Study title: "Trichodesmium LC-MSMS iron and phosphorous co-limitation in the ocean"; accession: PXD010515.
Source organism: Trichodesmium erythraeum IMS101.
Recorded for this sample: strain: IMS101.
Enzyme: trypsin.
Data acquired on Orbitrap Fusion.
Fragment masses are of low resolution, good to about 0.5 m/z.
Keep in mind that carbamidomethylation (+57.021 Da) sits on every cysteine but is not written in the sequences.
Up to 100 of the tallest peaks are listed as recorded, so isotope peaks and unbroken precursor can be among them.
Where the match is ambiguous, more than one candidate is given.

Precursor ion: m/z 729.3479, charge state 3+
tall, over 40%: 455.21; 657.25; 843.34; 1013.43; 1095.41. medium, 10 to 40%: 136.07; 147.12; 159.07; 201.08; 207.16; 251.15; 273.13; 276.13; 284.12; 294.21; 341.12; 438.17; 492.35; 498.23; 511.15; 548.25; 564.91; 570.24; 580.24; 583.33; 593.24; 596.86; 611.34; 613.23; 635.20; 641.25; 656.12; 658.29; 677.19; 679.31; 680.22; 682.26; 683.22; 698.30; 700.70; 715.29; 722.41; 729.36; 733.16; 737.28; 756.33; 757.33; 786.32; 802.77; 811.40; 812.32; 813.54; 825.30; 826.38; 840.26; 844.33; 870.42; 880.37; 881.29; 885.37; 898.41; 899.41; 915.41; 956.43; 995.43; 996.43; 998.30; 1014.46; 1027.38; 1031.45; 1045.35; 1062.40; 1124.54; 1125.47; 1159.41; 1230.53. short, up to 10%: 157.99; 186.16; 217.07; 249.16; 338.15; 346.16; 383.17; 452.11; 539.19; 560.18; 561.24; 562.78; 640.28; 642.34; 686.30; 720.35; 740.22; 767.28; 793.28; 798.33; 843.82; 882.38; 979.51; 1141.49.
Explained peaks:
- 147.12: y1
- 284.12: y2
- 341.12: y3
- 455.21: y4
- 570.24: y5
- 657.25: y6
- 756.33: y7
- 843.34: y8
- 956.43: y9
- 1013.43: y10
- 1141.49: y11
- 251.15: b2
- 338.15: b3
- 611.34: b5
- 682.26: b6
- 811.40: b7
- 898.41: b8
- 1045.35: b9
- 1230.53: b11
- 438.17: y4-NH3
- 825.30: y8-H2O
- 593.24: b5-H2O
- 793.28: b7-H2O
- 880.37: b8-H2O
- 870.42: a8
- 498.23: b4 or y10-H2O 2+
- 658.29: y6 13C
- 757.33: y7 13C
- 812.32: b7 13C
- 881.29: b8-H2O 13C
- 899.41: b8 13C
- 1014.46: y10 13C
ID: LHSCIAESFQGLSVSDNGHK
P(correct): 0.99
Mass error: -0.2 ppm
Matched intensity: 45%
Bond coverage: 17 of 19
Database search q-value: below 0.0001
From protein: DUF1868 domain-containing protein (Tery_0211, Q119X4)
Position in protein: 107-126
Species: Trichodesmium erythraeum
Order not fixed by the main ion series: L1-H2, C4-I5